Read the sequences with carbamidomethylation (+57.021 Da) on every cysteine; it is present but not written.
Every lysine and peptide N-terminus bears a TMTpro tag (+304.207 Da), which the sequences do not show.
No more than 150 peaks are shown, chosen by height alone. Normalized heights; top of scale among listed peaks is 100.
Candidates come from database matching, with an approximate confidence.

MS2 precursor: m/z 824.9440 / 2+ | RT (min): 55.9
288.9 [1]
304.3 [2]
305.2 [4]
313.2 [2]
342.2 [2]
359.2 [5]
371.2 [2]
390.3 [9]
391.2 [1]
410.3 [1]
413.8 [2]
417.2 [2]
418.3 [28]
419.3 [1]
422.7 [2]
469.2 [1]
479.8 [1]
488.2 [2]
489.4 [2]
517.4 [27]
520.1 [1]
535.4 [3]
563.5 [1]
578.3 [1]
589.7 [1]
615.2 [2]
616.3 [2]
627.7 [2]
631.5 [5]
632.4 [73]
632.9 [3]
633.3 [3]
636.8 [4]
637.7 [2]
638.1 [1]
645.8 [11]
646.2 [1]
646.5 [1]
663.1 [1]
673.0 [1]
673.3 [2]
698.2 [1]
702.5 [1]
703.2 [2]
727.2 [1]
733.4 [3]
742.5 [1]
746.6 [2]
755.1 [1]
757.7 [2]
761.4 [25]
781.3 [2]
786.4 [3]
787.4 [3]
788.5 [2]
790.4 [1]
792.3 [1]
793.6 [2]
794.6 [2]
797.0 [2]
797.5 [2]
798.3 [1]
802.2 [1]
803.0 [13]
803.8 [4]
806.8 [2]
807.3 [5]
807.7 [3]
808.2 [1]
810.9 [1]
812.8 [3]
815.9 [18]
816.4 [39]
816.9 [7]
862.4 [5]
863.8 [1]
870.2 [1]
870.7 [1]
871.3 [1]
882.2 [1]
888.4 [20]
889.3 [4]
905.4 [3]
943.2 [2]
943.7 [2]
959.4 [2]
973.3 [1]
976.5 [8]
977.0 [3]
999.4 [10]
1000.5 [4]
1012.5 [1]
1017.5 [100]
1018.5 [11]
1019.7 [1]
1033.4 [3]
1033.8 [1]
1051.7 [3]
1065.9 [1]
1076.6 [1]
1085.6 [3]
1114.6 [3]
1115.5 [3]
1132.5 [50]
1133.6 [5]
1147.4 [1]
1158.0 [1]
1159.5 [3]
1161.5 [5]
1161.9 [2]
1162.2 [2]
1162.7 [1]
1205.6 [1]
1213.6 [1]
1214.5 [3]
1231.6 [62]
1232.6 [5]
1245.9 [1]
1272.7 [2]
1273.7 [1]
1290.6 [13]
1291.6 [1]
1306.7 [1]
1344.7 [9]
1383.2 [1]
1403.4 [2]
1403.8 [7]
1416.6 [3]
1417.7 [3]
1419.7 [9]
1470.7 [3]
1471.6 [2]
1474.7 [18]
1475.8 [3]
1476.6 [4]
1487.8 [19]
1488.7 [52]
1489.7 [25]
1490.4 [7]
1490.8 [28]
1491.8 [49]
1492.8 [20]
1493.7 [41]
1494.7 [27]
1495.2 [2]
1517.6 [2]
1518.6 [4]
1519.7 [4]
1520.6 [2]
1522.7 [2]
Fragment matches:
y9	1017.5
b3	632.4
y11	1231.6
y10	1132.5
prec-H2O++	816.4
b1	418.3
b2	517.4
b4	761.4
y8	888.4
b11	1474.7
b9	1290.6
y9 isotope	1018.5
y9-H2O	999.4
a1	390.3
b6	976.5
b10	1403.8
y3	359.2
y11 isotope	1232.6
b5	862.4
b8	1161.5
y8 isotope	889.3
y11-NH3	1214.5
y7	787.4
b7	1033.4
a4	733.4
b11 isotope	1475.8
y6	673.3
y5	616.3
y7 isotope	788.5
b9 isotope	1291.6
b1 isotope	419.3
Peptide matches:
* LVDETNGQELAR (more likely than not, 80%)
* IVDETNGQELAR (less likely, 20%)

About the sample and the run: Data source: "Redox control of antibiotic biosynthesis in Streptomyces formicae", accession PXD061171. The sample is from Streptomyces formicae. Sample details: material: whole-cell biomass; medium: SFM agar; time: 5 days growth. The peptides result from digestion with trypsin. Fragmentation was carried out by CID, with Orbitrap Eclipse as the instrument. Fragment m/z values are accurate only to about 0.5.